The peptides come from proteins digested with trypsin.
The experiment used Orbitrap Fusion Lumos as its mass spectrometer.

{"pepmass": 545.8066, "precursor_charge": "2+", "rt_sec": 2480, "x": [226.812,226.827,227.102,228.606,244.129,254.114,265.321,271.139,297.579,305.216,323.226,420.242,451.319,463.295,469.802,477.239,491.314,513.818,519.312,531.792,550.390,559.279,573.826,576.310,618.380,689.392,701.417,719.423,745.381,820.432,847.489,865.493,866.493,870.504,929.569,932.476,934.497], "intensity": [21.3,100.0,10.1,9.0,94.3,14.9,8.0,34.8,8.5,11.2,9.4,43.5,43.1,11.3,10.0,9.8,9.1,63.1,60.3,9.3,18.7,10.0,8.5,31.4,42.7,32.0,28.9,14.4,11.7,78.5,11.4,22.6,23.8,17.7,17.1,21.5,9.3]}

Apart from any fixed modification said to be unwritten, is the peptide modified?
Yes, modified as follows: a TMTpro tag on the N-terminus.

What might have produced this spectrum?
(+304.21)-DVVTQPQ
Estimated confidence: very likely

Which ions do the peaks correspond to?
244.129 (y2+), 420.242 (b1+), 519.312 (b2+), 618.380 (b3+), 719.423 (b4+), 847.489 (b5+), 227.102 (y2-NH3+), 701.417 (b4-H2O+), 491.314 (a2+), 305.216 (tag ion)